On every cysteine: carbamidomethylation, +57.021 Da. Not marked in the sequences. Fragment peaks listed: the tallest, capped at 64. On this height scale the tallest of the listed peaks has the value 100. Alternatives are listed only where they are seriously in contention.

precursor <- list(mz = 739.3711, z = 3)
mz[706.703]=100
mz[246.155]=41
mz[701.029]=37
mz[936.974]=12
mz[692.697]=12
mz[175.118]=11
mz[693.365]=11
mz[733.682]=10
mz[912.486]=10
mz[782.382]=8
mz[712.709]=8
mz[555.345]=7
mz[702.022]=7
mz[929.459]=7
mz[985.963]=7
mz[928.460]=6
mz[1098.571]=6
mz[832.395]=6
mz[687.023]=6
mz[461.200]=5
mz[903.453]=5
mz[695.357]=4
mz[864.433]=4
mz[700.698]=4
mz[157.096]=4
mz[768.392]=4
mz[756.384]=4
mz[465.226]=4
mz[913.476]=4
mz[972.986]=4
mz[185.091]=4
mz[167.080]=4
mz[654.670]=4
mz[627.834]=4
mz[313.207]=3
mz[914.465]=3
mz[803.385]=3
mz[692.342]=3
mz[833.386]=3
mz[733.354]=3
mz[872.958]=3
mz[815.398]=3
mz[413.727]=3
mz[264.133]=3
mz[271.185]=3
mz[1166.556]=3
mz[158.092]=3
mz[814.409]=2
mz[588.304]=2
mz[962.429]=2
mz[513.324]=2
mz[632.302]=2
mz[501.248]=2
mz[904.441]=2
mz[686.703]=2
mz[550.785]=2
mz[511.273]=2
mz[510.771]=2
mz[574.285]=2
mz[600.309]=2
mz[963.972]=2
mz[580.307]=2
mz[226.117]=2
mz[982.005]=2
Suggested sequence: RRPQS[+79.9663]QERWPVQAAAEAR
Certainty: 90%
Close rivals: nothing close
Modifications: phosphorylation on S5
Molecular formula: C90H147N34O30P
Calculated monoisotopic mass: 2215.0760 Da
Error: +7.0 ppm
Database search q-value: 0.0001
Protein: Microtubule associated protein 6 (MAP6, A0A5F8AFI8)
Position in protein: 197-214
Protein's organism: Macaca mulatta
Fragment ions: y1-NH3+ 158.092 | y1+ 175.118 | internal PQ 226.117 | y2+ 246.155 | b2+ 313.207 | b8-H3PO4++ 510.771 | b8-H3PO4++ iso1 511.273 | y6+ 588.304 | y11++ 627.834 | prec-H3PO4+++ 706.703 | prec-H2O+++ 733.354 | prec-NH3+++ 733.682 | y13++ 756.384 | b6+ 833.386 | b7-H3PO4+ 864.433 | y16-H3PO4++ 903.453 | y9+ 912.486 | b16-H3PO4++ 936.974 | b7+ 962.429 | b16++ 985.963 | y10+ 1098.571

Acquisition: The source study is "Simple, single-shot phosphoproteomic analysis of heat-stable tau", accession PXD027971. Organisms in this study: Macaca mulatta and Rattus norvegicus. The study develops an antibody-free, single-shot LC-MS/MS method to profile phosphorylation across the whole heat-stable tau protein, first in young versus aged rat frontal cortex and then in rhesus macaque prefrontal cortex. Macaques of different ages, young (<18 years) and aged (>18 years), including an aged animal with known low tau phosphorylation, were analysed. Each sample was run as total lysate and after TiO2 phosphopeptide enrichment, using either DTT or TCEP reduction. Conditions of this sample: material: dorsolateral prefrontal cortex; time: 28.6 years of age; age group: aged; extract: heat-stable fraction, TiO2 phosphopeptide enrichment. For digestion, trypsin was used. The spectra were recorded on Q Exactive.